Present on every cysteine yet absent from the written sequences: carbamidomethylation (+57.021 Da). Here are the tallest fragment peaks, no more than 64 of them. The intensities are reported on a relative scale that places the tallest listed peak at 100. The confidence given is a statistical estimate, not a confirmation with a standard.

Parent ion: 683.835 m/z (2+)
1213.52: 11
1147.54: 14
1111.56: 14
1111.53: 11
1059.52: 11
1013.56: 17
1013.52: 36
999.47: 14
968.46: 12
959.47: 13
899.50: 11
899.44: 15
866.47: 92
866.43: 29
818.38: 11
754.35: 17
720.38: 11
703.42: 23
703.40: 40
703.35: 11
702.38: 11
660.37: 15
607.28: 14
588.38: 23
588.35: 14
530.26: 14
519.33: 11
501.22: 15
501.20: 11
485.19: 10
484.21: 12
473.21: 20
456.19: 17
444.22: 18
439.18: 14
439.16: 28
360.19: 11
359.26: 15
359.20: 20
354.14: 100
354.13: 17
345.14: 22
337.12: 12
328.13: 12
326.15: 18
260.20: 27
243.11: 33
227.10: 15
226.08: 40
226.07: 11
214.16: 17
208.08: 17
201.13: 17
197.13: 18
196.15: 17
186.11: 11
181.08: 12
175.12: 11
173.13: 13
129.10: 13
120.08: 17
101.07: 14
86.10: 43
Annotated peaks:
y3 +VIK 359.26
y5 +TQ 588.38
y6 +D 703.40
y7 +Y 866.47
y8 +F 1013.52
b2 +[-17.0265]-QN 226.08
b3 +Q 354.14
b4 +F 501.20
a3 326.15
imm L/I 86.10
imm Q 101.07
imm F 120.08
Peptide candidates: {"[-17.0265]-QNQFYDTQVIK": 0.99}
Modifications: cyclisation to pyroglutamate on the N-terminus; Calculated monoisotopic mass: 1365.6565 Da; Backbone bonds with an ion: 6 of 10; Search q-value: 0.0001; Species: Homo sapiens; Order not shown by the fragments: Q1-N2, T7-Q8, V9-K11

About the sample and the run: The sample material stems from Homo sapiens. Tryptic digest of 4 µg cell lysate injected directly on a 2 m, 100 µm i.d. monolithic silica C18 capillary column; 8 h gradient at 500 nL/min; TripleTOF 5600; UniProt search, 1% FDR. The proteins were cleaved with trypsin. The experiment used TripleTOF 5600 as its mass spectrometer.